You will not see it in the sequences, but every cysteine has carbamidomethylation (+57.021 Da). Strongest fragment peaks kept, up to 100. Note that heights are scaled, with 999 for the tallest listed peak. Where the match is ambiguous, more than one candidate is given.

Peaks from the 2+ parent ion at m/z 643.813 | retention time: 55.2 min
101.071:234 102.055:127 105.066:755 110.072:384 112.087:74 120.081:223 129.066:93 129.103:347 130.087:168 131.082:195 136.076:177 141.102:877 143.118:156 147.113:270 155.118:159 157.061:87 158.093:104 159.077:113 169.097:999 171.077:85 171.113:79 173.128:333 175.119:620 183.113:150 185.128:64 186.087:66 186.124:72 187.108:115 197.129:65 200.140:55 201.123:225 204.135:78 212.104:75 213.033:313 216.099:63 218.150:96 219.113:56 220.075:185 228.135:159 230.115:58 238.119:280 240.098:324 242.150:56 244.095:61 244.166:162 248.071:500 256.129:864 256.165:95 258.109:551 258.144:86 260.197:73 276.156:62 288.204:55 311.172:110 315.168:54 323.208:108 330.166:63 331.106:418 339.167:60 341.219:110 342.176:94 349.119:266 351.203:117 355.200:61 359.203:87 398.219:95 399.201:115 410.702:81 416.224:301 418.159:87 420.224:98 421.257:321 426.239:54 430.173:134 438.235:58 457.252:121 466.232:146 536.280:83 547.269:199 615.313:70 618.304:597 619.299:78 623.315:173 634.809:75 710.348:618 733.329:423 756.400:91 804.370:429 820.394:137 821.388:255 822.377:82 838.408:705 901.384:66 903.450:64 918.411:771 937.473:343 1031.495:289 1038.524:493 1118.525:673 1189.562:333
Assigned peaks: 169.097 = b2, 141.102 = a2, 256.129 = b3, 918.411 = y9, 1118.525 = y11, 175.119 = y1, 618.304 = y6, 258.109 = int. ADA, 804.370 = y8, 733.329 = y7, 173.128 = int. SL-28, 1189.562 = y12, 416.224 = y4, 1031.495 = y10, 238.119 = b3-18, 201.123 = int. SL, 547.269 = y5, 131.082 = int. AS-28, 228.135 = a3, 183.113 = int. SL-18, 466.232 = b5-17, 351.203 = b4-18, 399.201 = y4-17, 159.077 = int. AS, 158.093 = y1-17, 398.219 = y4-18, 342.176 = y3-17, 359.203 = y3, 536.280 = b6-18, 634.809 = parent-18^2, 112.087 = imm. R-17, 901.384 = y9-17, 186.087 = int. NA, 315.168 = int. SLN
Match: PASLNADAMGPSR (confident)
Modified residues: none | Molecular formula: C52H87N17O19S | Matched intensity: 48% | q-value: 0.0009 | Residues whose order the peaks leave open: P11-S12

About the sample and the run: The study's record names Caenorhabditis elegans and Homo sapiens. Cleavage enzyme: trypsin. Spectra were recorded on Q Exactive HF using HCD fragmentation.